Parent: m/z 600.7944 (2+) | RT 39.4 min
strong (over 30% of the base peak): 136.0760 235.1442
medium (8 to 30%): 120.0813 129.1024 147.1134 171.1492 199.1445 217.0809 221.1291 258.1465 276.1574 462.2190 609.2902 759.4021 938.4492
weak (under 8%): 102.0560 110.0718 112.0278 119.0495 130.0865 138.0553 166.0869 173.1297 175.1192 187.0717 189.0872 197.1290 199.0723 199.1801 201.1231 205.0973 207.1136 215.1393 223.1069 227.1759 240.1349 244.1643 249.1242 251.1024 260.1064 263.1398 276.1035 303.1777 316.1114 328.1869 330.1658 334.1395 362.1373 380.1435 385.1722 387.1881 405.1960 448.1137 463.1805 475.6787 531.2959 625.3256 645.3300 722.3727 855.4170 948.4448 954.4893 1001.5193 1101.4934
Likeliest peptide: VYSEIFGEEK, probability 99%
Modifications: none
Elemental formula: C55H81N11O19
Mass error: +2.7 ppm
Share of listed intensity explained: 71%
Cleavages seen: 7 of 9
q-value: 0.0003
Observed mass: 1199.574 Da
Order not shown by the fragments: V1-Y2, S3-E4
Explained peaks: Y immonium = 136.0760 | a2 = 235.1442 | y8 = 938.4492 | F immonium = 120.0813 | y5 = 609.2902 | y4 = 462.2190 | y1-18 = 129.1024 | internal SE = 217.0809 | y2 = 276.1574 | y1 = 147.1134 | y2-18 = 258.1465 | y6 = 722.3727 | internal SEI = 330.1658 | b2 = 263.1398 | internal FGE = 334.1395 | y1-17 = 130.0865 | internal FG = 205.0973 | y3-18 = 387.1881 | E immonium = 102.0560 | internal GE = 187.0717 | internal SE-28 = 189.0872 | internal SE-18 = 199.0723 | internal YSE = 380.1435 | internal YS-28 = 223.1069 | internal YS = 251.1024 | internal FGEE = 463.1805 | internal YSE-18 = 362.1373 | y3 = 405.1960

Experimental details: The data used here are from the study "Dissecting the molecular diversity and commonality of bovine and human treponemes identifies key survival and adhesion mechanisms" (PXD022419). Recorded for this sample: organism: Treponema pedis; material: cell pellet. Proteins were digested with trypsin. Mass spectrometer: Q Exactive.